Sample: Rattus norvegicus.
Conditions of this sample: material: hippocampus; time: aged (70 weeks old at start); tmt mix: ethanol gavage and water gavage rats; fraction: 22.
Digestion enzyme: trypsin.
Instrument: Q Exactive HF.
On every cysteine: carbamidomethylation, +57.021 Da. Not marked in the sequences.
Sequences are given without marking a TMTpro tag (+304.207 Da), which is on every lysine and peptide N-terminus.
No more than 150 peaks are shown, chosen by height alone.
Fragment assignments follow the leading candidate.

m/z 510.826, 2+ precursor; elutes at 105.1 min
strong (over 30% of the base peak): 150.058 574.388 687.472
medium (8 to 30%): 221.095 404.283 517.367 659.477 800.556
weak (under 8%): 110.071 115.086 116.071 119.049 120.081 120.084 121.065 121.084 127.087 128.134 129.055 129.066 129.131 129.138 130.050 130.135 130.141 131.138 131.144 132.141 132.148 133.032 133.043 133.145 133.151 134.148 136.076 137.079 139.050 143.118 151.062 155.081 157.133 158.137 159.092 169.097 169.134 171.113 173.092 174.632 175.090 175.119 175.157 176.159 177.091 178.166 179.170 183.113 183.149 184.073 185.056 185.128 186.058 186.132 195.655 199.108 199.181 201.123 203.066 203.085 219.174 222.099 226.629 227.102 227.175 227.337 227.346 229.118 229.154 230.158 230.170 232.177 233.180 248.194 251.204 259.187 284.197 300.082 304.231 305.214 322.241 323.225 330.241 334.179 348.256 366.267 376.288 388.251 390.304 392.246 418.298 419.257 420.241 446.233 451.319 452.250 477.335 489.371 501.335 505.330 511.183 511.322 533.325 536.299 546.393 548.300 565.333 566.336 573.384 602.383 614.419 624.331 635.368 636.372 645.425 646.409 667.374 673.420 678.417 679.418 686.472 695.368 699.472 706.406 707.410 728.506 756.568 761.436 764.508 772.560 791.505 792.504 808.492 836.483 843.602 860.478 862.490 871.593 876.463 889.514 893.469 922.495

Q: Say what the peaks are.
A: y(1) +M 150.058, y(2) +A 221.095, y(3) +L 334.179, b(1) +V 404.283, b(2) +L 517.367, b(3) +G 574.388, b(4) +I 687.472, b(5) +L 800.556, b(6) +A 871.593, y(2)-H2O 203.085, a(1) 376.288, a(2) 489.371, a(3) 546.393, a(4) 659.477, a(5) 772.560, a(6) 843.602, int LG-CO 143.118, int LA-CO 157.133, int LG 171.113, int LA 185.128, int IL-CO 199.181, int IL 227.175, int LGI 284.197, intact tag 305.214, reporter 128.134, reporter 129.131, reporter 129.138, reporter 130.135, reporter 130.141, reporter 131.138, reporter 131.144, reporter 132.141, reporter 132.148, reporter 133.145, reporter 133.151, reporter 134.148, y(1) isotope 151.062, int LA-CO isotope 158.137, int LA isotope 186.132, y(2) isotope 222.099

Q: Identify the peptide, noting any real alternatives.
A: VLGILAM [highly likely, 90%]; alternatively VLGIIAM [less likely, 10%]

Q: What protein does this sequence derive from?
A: inorganic diphosphatase (Ppa1, Q499R7), residues 182 to 188 (not unique: other genes encoding it, 1).

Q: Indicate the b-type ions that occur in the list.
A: b1, b2, b3, b4, b5 and b6.

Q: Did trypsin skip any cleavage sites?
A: There are none.